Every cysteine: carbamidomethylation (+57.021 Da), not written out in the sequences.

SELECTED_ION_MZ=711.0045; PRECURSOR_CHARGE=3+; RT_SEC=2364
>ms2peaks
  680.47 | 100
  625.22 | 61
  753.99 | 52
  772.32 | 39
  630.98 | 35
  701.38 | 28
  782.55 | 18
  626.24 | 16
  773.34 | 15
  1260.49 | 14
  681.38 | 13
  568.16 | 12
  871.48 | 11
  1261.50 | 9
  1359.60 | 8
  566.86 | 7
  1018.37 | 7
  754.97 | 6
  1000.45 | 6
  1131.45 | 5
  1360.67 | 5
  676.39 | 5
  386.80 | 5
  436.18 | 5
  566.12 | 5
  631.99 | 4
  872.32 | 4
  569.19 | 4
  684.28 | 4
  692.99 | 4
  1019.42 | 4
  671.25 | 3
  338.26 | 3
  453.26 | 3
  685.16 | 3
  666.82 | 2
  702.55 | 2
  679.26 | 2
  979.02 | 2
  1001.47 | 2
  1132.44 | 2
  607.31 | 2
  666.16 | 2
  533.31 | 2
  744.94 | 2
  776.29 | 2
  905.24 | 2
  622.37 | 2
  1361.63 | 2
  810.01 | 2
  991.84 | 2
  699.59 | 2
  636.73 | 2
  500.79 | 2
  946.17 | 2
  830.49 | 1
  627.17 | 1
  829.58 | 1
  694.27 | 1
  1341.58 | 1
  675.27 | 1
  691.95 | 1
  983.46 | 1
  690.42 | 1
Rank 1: AFGLGSNEEILEVFGDDYR, 99%
Calculated monoisotopic mass: 2129.9906 Da
Precursor mass error: +0.5 ppm
Explained intensity: 78%
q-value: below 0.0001
Measured neutral mass: 2129.992 Da
Order not fixed by the main ion series: A1-S6, N7-E8
Fragment ions: 338.26 [y2]; 386.80 [y6 2+]; 533.31 [b6]; 568.16 [y4]; 569.19 [y4 M+1]; 607.31 [y5-H2O]; 625.22 [y5]; 626.24 [y5 M+1]; 630.98 [b12 2+]; 671.25 [b13-H2O 2+]; 680.47 [b13 2+]; 744.94 [b14-H2O 2+]; 753.99 [b14 2+]; 772.32 [y6]; 773.34 [y6 M+1]; 776.29 [b8]; 782.55 [b15 2+]; 871.48 [y7]; 872.32 [y7 M+1]; 905.24 [b9]; 979.02 [b18 2+]; 1018.37 [b10]; 1019.42 [b10 M+1]; 1131.45 [b11]; 1132.44 [b11 M+1]; 1260.49 [b12]; 1261.50 [b12 M+1]; 1359.60 [b13]; 1360.67 [b13 M+1]

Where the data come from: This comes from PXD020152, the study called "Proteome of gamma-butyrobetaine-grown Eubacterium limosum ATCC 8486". The biological material was derived from Eubacterium limosum. Conditions of this sample: strain: ATCC 8486; genome: CP019962.1; material: cells; treatment: gamma-butyrobetaine as growth substrate; dose: 50 mM; medium: defined anaerobic low salt medium. The proteins underwent trypsin digestion. MS instrument: Orbitrap Fusion. MS2 resolution: low (0.5 m/z tolerance).